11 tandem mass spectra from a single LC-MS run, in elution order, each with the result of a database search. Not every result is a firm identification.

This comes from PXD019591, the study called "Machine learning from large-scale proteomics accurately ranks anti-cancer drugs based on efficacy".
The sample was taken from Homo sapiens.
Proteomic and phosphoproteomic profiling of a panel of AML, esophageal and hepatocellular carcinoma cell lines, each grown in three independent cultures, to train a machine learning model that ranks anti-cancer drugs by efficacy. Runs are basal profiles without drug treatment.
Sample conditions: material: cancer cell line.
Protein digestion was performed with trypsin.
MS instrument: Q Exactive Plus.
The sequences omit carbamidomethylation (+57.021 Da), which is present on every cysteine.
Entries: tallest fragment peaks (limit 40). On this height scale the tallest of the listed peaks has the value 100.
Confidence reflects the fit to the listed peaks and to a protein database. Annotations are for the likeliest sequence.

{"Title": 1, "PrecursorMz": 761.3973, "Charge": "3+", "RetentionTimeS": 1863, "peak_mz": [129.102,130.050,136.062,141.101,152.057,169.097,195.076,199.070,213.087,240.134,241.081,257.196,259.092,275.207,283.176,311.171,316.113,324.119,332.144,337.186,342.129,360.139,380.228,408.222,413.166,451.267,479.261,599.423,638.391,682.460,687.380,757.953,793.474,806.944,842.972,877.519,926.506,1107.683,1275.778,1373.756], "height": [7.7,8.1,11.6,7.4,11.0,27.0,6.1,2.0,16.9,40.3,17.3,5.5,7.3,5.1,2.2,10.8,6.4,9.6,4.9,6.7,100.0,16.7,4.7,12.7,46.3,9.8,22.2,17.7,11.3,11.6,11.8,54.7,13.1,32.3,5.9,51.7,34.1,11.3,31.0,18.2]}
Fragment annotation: 129.102 y1-H2O, 241.081 b2-H2O, 257.196 y2-H2O, 259.092 b2, 275.207 y2, 380.228 y6(2+)
ID: EELNNSLKATT(ph)QILEELKK via the M+1 peak
Match confidence: 0.20
Could also be: EELNNSLKAT(ph)TQILEELKK via the M+1 peak [0.15]; EELNNS(ph)LKATTQILEELKK via the M+1 peak [0.15]

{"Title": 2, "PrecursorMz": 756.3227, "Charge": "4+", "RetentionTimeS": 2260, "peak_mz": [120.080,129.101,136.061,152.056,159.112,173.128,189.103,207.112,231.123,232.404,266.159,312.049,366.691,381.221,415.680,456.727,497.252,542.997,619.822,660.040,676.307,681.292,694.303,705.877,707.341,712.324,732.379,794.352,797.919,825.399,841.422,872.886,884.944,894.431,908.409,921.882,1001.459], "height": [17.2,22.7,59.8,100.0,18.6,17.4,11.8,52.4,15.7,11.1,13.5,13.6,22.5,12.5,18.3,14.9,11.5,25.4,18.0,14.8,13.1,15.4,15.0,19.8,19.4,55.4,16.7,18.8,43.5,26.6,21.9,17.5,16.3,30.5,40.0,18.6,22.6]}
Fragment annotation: 129.101 y1-H2O, 266.159 b2, 366.691 y7-H3PO4(2+), 381.221 y3, 415.680 y7(2+), 456.727 b8(2+), 497.252 b9-H2O(2+), 694.303 b6-H2O, 712.324 b6, 732.379 y7-H3PO4, 825.399 b7, 894.431 b8-H2O, 921.882 y17-H3PO4(2+)
ID: KHTEDTISVASSLHSS(ph)PPAS(ph)PQGS(ph)PHK
Match confidence: 0.20
Could also be: KHTEDTISVASSLHS(ph)S(ph)PPASPQGS(ph)PHK [0.10]; KHTEDTISVASSLHS(ph)SPPAS(ph)PQGS(ph)PHK [0.10]; KHTEDTISVASS(ph)LHSS(ph)PPASPQGS(ph)PHK [0.05]

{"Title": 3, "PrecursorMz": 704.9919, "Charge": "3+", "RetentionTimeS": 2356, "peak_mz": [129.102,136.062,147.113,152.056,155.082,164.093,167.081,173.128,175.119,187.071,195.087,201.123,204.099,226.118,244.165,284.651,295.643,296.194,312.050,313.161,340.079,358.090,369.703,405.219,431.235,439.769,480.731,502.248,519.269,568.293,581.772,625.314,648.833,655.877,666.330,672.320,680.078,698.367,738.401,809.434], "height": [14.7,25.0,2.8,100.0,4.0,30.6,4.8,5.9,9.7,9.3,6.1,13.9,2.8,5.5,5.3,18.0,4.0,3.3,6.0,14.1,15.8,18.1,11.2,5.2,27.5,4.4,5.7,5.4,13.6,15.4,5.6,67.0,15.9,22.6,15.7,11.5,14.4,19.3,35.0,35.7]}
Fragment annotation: 173.128 a2, 175.119 y1, 187.071 int EG, 195.087 int GH, 201.123 b2, 284.651 y5(2+), 296.194 b3-H2O, 313.161 y6(2+), 369.703 y7(2+), 405.219 y8(2+), 431.235 y4, 519.269 y10(2+), 568.293 y5, 625.314 y6, 738.401 y7, 809.434 y8
ID: LSLEGHGNTS(ph)PMALGHGQAR
Match confidence: 0.75
Could also be: LSLEGHGNT(ph)SPMALGHGQAR [0.15]

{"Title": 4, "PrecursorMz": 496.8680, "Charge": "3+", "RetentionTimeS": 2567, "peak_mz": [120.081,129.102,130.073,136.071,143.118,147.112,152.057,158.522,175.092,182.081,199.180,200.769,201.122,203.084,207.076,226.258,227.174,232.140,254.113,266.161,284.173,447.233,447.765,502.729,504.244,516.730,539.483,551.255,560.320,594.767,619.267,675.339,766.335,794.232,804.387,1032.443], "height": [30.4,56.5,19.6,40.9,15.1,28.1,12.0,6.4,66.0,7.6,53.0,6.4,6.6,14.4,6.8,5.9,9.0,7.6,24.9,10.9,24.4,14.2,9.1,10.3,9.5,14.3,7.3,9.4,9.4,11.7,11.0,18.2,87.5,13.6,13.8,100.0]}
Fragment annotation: 129.102 y1-H2O, 147.112 y1, 175.092 a2, 203.084 b2, 266.161 y2-H2O, 284.173 y2, 447.233 y3, 502.729 y8-H3PO4(2+), 551.255 y9-H3PO4(2+), 560.320 y4, 594.767 y10-H3PO4(2+), 675.339 y5, 804.387 y6
ID: MASPS(ph)MEDLYHK
Match confidence: 0.90
Could also be: MAS(ph)PSMEDLYHK [0.05]

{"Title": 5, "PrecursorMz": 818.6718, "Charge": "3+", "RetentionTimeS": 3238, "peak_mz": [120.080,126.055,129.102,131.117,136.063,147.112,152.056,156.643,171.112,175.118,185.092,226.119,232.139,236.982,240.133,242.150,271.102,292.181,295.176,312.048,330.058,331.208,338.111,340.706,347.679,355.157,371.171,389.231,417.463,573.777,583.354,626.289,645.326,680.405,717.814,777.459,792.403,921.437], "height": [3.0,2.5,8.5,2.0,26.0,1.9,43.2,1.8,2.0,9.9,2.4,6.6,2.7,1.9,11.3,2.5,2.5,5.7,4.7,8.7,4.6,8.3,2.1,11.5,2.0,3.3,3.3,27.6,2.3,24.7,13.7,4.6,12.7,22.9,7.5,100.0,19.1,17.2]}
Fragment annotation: 171.112 b2, 175.118 y1, 240.133 b3-H3PO4, 292.181 y5(2+), 338.111 b3, 340.706 y6(2+), 371.171 b4-H3PO4, 389.231 y7(2+), 583.354 y5, 680.405 y6, 777.459 y7
ID: IGS(ph)MS(ph)SVTSNKET(ph)DPPPPLTR
Match confidence: 0.15
Could also be: IGS(ph)MSS(ph)VTSNKET(ph)DPPPPLTR [0.15]; IGS(ph)MS(ph)S(ph)VTSNKETDPPPPLTR [0.10]; IGS(ph)MSS(ph)VTS(ph)NKETDPPPPLTR [0.10]

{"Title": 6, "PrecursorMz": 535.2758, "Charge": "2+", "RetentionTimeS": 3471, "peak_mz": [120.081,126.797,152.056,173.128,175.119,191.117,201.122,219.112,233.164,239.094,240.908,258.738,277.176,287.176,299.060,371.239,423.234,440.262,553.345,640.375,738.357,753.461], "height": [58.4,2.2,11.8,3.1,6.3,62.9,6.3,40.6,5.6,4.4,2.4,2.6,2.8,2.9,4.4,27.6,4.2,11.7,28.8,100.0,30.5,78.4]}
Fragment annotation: 120.081 immonium F, 173.128 int IS-CO, 175.119 y1, 191.117 a2, 201.122 int IS, 219.112 b2, 277.176 y5-H3PO4(2+), 371.239 y3, 440.262 y4-H3PO4, 553.345 y5-H3PO4, 640.375 y6-H3PO4, 738.357 y6, 753.461 y7-H3PO4
ID: AFISLS(ph)PVR
Match confidence: 0.99
Could also be: none found

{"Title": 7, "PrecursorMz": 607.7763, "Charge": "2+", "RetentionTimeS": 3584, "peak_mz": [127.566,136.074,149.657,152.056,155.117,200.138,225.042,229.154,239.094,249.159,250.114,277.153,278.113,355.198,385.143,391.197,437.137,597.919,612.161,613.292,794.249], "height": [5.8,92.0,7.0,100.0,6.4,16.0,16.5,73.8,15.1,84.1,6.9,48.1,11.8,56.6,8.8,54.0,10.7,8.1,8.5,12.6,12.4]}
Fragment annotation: 136.074 immonium Y, 229.154 y2, 249.159 a2, 277.153 b2, 278.113 int YN, 355.198 y4-H3PO4, 391.197 b3, 613.292 y7-H3PO4
ID: IYNISGNGS(ph)PL
Match confidence: 0.70
Could also be: none found

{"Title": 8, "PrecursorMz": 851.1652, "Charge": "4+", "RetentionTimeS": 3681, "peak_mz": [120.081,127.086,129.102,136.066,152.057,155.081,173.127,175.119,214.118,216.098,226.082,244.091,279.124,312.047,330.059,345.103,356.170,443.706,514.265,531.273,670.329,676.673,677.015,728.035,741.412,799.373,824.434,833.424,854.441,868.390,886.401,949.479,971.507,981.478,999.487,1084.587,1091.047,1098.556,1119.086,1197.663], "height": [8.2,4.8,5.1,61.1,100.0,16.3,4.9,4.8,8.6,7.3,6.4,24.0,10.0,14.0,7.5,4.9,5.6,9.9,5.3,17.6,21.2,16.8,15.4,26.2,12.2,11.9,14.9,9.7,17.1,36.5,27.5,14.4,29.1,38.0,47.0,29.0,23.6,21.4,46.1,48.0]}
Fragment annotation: 120.081 immonium F, 214.118 int NV, 216.098 y2-H2O, 226.082 int NE-H2O, 244.091 int NE, 345.103 int DDN, 356.170 b3, 443.706 b8(2+), 670.329 b6, 799.373 b7, 824.434 y7, 868.390 b8-H2O, 886.401 b8, 949.479 y17(2+), 971.507 y8, 981.478 b9-H2O, 999.487 b9, 1084.587 y9, 1098.556 b10, 1197.663 y10
ID: FAHTNVESLVNEYDDNGEGIILFRPSHLTN
Match confidence: 0.90
Could also be: none found

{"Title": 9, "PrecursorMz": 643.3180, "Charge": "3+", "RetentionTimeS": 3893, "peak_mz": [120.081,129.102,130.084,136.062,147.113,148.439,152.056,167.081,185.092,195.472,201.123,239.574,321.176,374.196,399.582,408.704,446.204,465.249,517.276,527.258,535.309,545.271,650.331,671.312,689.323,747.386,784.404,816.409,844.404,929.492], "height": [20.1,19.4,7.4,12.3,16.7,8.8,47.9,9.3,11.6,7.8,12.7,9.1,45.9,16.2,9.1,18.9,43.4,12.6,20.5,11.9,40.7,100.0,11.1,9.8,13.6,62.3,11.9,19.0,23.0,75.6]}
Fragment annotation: 120.081 immonium F, 129.102 y1-H2O, 130.084 y1-NH3, 147.113 y1, 167.081 b2-H2O, 185.092 b2, 201.123 int IS, 321.176 y3, 374.196 y7(2+), 408.704 y8-H3PO4(2+), 446.204 b5, 465.249 y9-H3PO4(2+), 517.276 a6, 527.258 b6-H2O, 535.309 y5, 545.271 b6, 650.331 y6, 747.386 y7, 784.404 b9-H2O, 816.409 y8-H3PO4, 929.492 y9-H3PO4
ID: PSGGFVISGVLS(ph)PDTISSK
Match confidence: 0.99
Could also be: none found

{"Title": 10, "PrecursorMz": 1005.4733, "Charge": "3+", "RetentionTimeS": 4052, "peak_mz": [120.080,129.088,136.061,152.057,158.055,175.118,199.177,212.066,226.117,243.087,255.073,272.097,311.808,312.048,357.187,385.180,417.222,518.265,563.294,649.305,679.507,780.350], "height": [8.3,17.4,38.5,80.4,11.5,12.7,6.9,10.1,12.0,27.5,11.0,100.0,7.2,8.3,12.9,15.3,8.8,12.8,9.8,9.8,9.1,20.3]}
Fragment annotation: 120.080 immonium F, 158.055 b1, 175.118 y1, 255.073 b2-NH3, 272.097 b2, 357.187 a3, 385.180 b3, 417.222 y3, 518.265 y4, 563.294 int PASGLH, 649.305 y5, 780.350 y6
ID: (carb)-NNIPASGLHLFGINQLEEEDMMTNQR
Match confidence: 0.40
Could also be: none found

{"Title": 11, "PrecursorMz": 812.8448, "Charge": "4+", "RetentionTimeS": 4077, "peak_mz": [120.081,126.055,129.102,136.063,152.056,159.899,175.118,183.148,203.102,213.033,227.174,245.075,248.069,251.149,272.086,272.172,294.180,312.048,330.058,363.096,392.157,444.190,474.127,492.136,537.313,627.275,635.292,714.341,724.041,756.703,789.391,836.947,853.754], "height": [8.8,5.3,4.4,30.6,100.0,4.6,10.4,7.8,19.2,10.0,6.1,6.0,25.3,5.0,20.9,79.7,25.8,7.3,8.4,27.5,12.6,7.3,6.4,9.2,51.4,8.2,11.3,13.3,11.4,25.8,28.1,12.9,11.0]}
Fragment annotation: 175.118 y1, 227.174 int LI, 245.075 int DE, 248.069 b2, 251.149 int IH, 272.172 y2, 363.096 b3, 392.157 int PLT(ph), 444.190 y7(2+), 474.127 b4-H2O, 492.136 b4, 537.313 y5-H3PO4, 635.292 y5, 789.391 y7-H3PO4, 836.947 y15-H3PO4(2+)
ID: SCDEPLT(ph)PPPHS(ph)PTSMLQLIHDPVS(ph)PR
Match confidence: 0.70
Could also be: SCDEPLTPPPHS(ph)PTS(ph)MLQLIHDPVS(ph)PR [0.05]